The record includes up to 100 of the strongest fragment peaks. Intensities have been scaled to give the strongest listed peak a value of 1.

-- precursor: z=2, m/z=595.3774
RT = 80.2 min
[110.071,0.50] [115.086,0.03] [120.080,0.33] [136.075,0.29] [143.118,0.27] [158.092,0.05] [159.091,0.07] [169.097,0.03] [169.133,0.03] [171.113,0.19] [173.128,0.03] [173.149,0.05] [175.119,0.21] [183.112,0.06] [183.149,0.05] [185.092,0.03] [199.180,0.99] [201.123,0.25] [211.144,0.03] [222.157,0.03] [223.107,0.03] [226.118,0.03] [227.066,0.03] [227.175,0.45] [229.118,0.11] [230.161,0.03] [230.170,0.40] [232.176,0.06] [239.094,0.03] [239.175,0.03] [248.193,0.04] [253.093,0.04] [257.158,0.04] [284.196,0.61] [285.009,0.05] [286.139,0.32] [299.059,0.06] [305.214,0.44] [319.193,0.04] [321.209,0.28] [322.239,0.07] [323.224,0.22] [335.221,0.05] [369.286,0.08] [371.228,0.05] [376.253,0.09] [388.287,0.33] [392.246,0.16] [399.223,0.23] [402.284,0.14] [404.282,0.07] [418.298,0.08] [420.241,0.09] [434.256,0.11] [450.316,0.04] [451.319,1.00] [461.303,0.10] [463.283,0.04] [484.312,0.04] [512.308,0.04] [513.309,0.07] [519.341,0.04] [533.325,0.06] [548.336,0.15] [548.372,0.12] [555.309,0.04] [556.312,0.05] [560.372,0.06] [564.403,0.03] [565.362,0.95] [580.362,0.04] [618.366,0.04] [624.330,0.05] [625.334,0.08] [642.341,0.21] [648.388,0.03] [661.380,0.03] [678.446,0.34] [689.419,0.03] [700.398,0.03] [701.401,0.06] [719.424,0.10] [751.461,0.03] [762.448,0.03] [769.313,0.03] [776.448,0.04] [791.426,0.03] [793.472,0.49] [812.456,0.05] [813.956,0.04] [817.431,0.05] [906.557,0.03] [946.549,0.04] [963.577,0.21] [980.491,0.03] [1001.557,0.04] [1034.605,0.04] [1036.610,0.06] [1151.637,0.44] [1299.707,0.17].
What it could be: {"IIGIDINK(+304.21)": "almost certain"}
Modified residues: a TMTpro tag on K8; Explained intensity: 45%; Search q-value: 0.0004
Peak annotations: {"199.18": "a2", "227.18": "b2", "284.20": "b3", "286.14": "internal GID", "305.21": "intact tag", "399.22": "internal IGID", "451.32": "y1", "484.31": "a5", "512.31": "b5", "548.34": "y2-NH3", "565.36": "y2", "678.45": "y3", "776.45": "y4-NH3", "793.47": "y4", "906.56": "y5", "946.55": "y6-NH3", "963.58": "y6"}

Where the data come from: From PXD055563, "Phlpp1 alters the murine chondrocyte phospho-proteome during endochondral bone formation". Species sampled: Mus musculus. Cell lysis in SDS/TEAB, S-trap trypsin digestion, TMTpro labelling, basic pH fractionation into 12 concatenated fractions; part analysed as total proteome, rest Fe-NTA phosphopeptide enriched; nanoLC C18 120 min gradient, Orbitrap Eclipse DDA. Sample conditions: material: chondrocytes; extract: total protein (unenriched); fraction: 09. The digesting enzyme was trypsin.